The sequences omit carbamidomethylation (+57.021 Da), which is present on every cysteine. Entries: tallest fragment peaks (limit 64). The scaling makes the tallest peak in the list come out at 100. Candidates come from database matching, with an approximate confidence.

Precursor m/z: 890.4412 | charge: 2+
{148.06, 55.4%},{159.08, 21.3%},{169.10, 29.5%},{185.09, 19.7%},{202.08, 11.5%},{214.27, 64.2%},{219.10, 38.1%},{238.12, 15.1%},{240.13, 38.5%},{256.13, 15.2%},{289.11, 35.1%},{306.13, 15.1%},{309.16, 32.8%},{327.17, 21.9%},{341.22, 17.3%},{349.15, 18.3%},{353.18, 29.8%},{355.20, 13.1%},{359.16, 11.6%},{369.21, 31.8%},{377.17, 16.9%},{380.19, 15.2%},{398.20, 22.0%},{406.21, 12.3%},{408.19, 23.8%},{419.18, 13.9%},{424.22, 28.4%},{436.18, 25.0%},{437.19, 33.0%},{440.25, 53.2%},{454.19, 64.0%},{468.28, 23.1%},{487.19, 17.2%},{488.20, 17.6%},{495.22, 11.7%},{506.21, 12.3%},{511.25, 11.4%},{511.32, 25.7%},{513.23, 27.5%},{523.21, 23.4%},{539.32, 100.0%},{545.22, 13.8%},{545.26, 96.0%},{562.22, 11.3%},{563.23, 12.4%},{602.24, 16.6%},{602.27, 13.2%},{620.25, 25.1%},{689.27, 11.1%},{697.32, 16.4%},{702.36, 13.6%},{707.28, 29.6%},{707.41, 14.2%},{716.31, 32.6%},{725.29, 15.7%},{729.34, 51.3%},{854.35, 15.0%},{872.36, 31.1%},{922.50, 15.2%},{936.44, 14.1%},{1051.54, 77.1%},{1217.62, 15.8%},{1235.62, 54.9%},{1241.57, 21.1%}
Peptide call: VPSALAPASQEPSPAASAE (99%)
Modified residues: none
Molecular formula: C76H122N20O29
Calculated monoisotopic mass: 1778.8687 Da
Mass error: -0.5 ppm
Share of listed intensity explained: 54%
Cleavages seen: 11 of 18
Source protein: Dynamin-1-like protein (DNM1L, O00429)
Protein positions: 536-554
Precursor neutral mass: 1778.868 Da
Residues whose order the peaks leave open: V1-A4, P7-A8, S9-Q10, P12-S13, P14-A15
Interpreted peaks: 539.32 (b6+) | 545.26 (y6+) | 1051.54 (b11+) | 148.06 (y1+) | 1235.62 (b13+) | 440.25 (internal PSALA) | 729.34 (y8+) | 240.13 (internal APA) | 219.10 (y2+) | 369.21 (internal PSAL) | 353.18 (internal PSPA) | 424.22 (internal PSPAA) | 513.23 (internal PASQE) | 511.32 (a6+) | 468.28 (b5+) | 398.20 (internal PAASA) | 327.17 (internal APAS) | 1241.57 (y13+) | 377.17 (y4+) | 1217.62 (b13-H2O+) | 922.50 (b10+) | 256.13 (internal PSA) | 306.13 (y3+) | 238.12 (internal PSA-H2O) | 707.41 (b8+) | 355.20 (b4+) | 359.16 (y4-H2O+) | 511.25 (internal PSPAAS)

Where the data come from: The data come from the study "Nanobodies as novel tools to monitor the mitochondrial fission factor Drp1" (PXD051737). The biological material was derived from Homo sapiens. Recorded for this sample: strain: U2OS; material: cell lysate pull-down (bound fraction); extract: nanotrap immunoprecipitation. The peptides result from digestion with trypsin. Run on Q Exactive HF. Note that fragments of known charge are reported as if singly charged.